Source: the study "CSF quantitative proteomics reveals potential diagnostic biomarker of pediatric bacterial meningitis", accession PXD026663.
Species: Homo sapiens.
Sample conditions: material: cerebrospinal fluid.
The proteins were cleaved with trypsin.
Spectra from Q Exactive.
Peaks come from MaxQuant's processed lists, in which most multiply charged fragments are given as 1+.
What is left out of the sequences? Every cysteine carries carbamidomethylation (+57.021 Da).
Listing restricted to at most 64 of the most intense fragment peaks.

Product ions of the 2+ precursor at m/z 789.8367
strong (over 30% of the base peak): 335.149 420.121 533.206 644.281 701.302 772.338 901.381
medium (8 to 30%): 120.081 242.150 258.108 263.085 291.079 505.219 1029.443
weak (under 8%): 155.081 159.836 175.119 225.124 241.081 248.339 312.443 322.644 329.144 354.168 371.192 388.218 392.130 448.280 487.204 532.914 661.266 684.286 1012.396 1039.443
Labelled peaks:
  701.302 y6
  772.338 y7
  644.281 y5
  335.149 y2
  901.381 y8
  258.108 internal-QE
  242.150 internal-LQ
  1029.443 y9
  120.081 imm(F)
  661.266 b5-NH3
  329.144 internal-QEA
  371.192 internal-ELQ
  175.119 y1
  155.081 internal-GP
Putative peptide: CFELQEAGPPDCR - secure, 99%
Modified residues: only the fixed ones
Bond coverage: 7 of 12
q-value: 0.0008
Source protein: Autotaxin (ENPP2, Q13822)
Species: Homo sapiens
Residues whose order the peaks leave open: C1-L4, P9-D11